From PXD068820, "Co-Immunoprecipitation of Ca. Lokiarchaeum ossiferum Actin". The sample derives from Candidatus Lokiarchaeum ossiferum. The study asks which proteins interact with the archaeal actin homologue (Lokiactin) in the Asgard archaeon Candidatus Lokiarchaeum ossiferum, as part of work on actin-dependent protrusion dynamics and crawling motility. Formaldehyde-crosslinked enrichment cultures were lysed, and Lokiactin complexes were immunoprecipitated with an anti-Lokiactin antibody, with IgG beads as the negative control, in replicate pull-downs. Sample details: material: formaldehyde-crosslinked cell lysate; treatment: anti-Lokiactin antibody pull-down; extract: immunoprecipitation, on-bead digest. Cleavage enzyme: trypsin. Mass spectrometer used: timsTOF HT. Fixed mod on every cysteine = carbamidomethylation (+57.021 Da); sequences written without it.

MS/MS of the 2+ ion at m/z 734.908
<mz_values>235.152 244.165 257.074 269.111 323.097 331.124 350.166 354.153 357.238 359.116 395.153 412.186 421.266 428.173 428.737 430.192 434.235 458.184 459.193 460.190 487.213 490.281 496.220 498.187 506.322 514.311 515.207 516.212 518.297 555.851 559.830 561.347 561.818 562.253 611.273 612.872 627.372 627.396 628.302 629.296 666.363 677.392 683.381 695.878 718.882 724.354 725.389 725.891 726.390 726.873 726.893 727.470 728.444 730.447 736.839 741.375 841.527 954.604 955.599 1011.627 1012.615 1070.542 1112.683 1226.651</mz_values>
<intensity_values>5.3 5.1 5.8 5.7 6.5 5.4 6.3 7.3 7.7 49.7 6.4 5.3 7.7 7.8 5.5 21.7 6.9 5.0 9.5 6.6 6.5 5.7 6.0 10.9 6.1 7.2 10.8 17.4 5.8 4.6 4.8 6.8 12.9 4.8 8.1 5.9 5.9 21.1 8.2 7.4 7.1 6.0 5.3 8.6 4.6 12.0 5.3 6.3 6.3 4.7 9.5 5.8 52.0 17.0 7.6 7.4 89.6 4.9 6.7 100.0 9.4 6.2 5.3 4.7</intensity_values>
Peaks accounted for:
244.165	y2 +PK
514.311	y4 +NR
627.396	y5 +I
728.444	y6 +T
841.527	y7 +L
421.266	y7++
954.604	y8 +I
1011.627	y9 +G
506.322	y9++
555.851	y10++ +V
612.872	y11++ +N
677.392	y12++ +E
359.116	b3 +DEN
458.184	b4 +V
515.207	b5 +G
628.302	b6 +I
741.375	b7 +L
498.187	b5-NH3
611.273	b6-NH3
724.354	b7-NH3
331.124	a3
430.192	a4
487.213	a5
725.891	parent-H2O++
726.390	parent-NH3++
726.893	parent-NH3++ isotope
Best match: DENVGILTINRPK
Confidence in the match: 0.99
PTMs: none
Matched intensity: 64%
Cleavages seen: 10 of 12
Protein: 3-hydroxypropionyl-coenzyme A dehydratase (NEF87_002967, A0ABY6HT37)
Residues: 11-23
Protein's organism: Candidatus Lokiarchaeum
Observed mass: 1467.801 Da
Residues the ladder does not order: N10-R11, P12-K13